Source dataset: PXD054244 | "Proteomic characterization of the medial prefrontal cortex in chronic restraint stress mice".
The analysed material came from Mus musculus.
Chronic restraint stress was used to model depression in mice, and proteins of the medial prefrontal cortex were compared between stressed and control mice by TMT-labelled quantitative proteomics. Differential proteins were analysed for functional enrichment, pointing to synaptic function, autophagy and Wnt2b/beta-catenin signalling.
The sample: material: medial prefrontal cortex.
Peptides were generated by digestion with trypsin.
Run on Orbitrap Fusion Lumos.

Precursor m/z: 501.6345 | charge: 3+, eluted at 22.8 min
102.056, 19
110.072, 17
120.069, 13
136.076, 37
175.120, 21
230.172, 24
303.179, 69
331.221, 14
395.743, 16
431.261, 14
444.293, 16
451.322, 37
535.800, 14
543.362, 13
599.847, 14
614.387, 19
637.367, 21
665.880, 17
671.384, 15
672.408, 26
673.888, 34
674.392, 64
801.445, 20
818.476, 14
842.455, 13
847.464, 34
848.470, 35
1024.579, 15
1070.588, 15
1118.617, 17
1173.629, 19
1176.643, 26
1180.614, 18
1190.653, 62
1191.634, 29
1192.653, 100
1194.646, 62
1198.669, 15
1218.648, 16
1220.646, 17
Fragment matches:
mz,ion
451.322,y1 +K(+304.21)
614.387,y2 +Y
818.476,b4
1024.579,y6-H2O
543.362,b2-NH3
672.408,b3-NH3
801.445,b4-NH3
102.056,immonium E
136.076,immonium Y
Candidate: (+304.21)-RVEEAYK(+304.21)
Est. probability: 0.95
Modified residues: a TMTpro tag on the N-terminus and a TMTpro tag on K7
Error: +4.5 ppm